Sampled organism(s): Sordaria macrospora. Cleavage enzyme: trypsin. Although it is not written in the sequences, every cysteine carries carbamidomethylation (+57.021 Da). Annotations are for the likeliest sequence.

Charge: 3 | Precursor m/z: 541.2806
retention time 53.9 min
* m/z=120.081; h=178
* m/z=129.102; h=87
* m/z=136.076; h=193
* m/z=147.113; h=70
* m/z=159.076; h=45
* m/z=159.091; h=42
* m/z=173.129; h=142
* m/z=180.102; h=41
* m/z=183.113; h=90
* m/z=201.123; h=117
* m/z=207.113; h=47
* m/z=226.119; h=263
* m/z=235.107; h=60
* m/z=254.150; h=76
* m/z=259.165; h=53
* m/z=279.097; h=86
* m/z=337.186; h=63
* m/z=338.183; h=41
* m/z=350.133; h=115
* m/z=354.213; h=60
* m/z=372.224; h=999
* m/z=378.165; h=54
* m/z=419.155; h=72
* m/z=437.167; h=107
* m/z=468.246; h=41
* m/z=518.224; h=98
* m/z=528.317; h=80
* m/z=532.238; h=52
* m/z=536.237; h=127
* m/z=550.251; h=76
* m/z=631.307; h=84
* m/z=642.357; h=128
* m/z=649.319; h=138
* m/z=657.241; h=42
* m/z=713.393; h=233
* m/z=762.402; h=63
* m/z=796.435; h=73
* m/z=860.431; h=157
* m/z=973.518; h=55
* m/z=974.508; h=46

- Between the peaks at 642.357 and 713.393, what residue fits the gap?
  The difference is 71.036, which corresponds to alanine (A), residue mass 71.037.

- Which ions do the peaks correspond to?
  147.113 [y1]; 372.224 [y3]; 528.317 [y5]; 642.357 [y6]; 713.393 [y7]; 860.431 [y8]; 973.518 [y9]; 201.123 [b2]; 550.251 [b5]; 649.319 [b6]; 762.402 [b7]; 129.102 [y1-H2O]; 354.213 [y3-H2O]; 796.435 [y8-CH4SO]; 183.113 [b2-H2O]; 254.150 [b3-H2O]; 532.238 [b5-H2O]; 631.307 [b6-H2O]; 173.129 [a2]; 159.076 [int. SA]; 207.113 [int. AY-CO]; 226.119 [int. PQ]; 235.107 [int. AY]; 279.097 [int. YD]; 350.133 [int. AYD]; 378.165 [int. YDV]; 437.167 [int. SAYD]; 136.076 [imm(Y)]

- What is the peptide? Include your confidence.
  1) ISAYDVIM(+15.99)ANGVPQK 99%

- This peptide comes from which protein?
  Phosphoribosylaminoimidazole-succinocarboxamide synthase (SMACR_02892, A0A8S8ZIL8), residues 41 to 55.

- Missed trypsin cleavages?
  None were missed.

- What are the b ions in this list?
  b2, b5, b6 and b7.